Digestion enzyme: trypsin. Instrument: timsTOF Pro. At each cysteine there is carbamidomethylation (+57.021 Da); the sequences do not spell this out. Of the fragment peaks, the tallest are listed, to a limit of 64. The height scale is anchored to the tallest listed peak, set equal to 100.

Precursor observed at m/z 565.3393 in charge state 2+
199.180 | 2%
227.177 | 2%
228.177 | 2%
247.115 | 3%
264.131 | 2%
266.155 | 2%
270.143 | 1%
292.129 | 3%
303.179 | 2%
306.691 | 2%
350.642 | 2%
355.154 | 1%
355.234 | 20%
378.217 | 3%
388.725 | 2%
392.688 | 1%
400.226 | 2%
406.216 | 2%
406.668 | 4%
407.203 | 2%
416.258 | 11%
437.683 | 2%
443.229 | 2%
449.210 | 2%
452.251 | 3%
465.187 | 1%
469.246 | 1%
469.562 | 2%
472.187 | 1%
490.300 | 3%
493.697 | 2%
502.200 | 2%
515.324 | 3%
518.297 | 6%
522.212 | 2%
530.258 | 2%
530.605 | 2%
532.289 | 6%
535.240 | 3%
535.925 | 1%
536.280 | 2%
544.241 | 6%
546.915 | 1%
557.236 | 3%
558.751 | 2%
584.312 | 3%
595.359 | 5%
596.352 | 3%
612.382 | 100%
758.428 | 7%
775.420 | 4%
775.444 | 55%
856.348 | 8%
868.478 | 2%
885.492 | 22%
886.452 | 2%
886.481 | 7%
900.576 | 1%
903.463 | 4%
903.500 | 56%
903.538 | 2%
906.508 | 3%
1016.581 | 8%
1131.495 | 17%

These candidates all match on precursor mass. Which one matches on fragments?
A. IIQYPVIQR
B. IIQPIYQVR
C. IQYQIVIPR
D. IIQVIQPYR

The answer is A. A count of matched b and y ions gives 12 for A, 6 for B, 1 for C and 6 for D.

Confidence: very high, 99%
Peak identities:
- 199.180: a2
- 227.177: b2
- 264.131: int(QY-CO)
- 292.129: int(QY)
- 303.179: y2
- 306.691: y5++
- 355.234: b3
- 416.258: y3
- 452.251: y7++
- 490.300: a4
- 515.324: y4
- 518.297: b4
- 595.359: y5-NH3
- 612.382: y5
- 758.428: y6-NH3
- 775.444: y6
- 886.481: y7-NH3
- 903.500: y7
- 1016.581: y8